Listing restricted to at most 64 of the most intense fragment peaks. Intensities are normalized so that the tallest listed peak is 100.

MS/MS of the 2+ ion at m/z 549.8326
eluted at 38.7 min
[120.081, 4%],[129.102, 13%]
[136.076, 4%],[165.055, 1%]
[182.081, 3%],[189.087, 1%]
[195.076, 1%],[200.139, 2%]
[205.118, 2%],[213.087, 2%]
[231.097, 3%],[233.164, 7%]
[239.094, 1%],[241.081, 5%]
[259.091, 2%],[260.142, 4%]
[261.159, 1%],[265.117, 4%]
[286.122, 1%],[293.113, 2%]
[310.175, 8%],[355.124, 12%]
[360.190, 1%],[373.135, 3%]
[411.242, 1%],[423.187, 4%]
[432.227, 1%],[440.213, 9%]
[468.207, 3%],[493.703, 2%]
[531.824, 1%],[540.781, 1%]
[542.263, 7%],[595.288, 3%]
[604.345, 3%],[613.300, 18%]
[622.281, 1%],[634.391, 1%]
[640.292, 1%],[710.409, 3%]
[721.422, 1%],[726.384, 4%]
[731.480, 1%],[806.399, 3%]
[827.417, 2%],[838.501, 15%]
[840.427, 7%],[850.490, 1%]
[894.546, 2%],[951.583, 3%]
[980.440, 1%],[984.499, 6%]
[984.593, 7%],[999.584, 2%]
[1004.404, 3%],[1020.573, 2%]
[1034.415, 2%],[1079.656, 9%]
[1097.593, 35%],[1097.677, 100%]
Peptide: FLKTKIYSV (0.90)
Modifications: none
Molecular formula: C54H87N11O13
Monoisotopic mass: 1097.6485 Da
Precursor mass error: +2.0 ppm
Intensity explained: 12%
Measured neutral mass: 1097.651 Da
Residues the ladder does not order: T4-I6, S8-V9
What each peak is: 205.118: y2 | 710.409: y6 | 838.501: y7 | 951.583: y8 | 261.159: b2 | 731.480: b6 | 894.546: b7 | 411.242: y7-NH3 2+ | 233.164: a2 | 120.081: imm. F | 136.076: imm. Y
Another precursor seems to contribute: EENIATMKY [z=2] - 182.081: y1 | 259.091: b2 | 310.175: y2 | 373.135: b3 | 542.263: y4 | 613.300: y5 | 726.384: y6 | 840.427: y7

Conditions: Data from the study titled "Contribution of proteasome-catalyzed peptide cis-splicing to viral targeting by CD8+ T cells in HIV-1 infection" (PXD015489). Origin (species): Homo sapiens. Protease digestion: not performed. Acquisition was done on Orbitrap Fusion Lumos.